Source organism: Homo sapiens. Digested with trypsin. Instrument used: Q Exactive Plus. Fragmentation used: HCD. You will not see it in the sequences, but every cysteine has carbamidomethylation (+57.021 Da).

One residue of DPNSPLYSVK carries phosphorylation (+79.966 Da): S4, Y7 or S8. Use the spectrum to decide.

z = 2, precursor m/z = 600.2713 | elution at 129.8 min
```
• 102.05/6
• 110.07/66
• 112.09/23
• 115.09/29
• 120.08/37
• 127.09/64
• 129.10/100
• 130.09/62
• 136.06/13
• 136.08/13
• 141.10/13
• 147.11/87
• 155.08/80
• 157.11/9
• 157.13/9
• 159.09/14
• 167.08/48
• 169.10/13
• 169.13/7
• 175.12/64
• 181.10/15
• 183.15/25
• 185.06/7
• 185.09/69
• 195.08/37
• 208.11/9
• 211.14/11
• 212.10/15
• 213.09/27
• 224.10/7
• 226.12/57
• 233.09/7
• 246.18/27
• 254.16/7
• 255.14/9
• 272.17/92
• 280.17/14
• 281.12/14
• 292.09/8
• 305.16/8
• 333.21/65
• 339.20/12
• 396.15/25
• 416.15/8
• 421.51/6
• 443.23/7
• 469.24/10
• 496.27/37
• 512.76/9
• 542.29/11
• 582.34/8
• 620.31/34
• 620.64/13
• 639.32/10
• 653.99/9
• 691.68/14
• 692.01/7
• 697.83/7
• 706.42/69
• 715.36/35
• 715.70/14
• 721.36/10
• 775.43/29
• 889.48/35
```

Ion(s) y4 at 496.27 and y6 at 706.42: match for S4, no match for Y7. Ion(s) y3 at 333.21, y4 at 496.27 and y6 at 706.42: match for S4, no match for S8. The site is S4: DPNS(ph)PLYSVK.

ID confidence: confident
Labelled peaks:
mz,ion
129.10,y1-H2O
147.11,y1
185.09,a2
706.42,y6
333.21,y3
130.09,y1-NH3
496.27,y4
195.08,b2-H2O
889.48,y8-H3PO4
775.43,y7-H3PO4
213.09,b2
246.18,y2
396.15,b4-H3PO4
136.08,immonium Y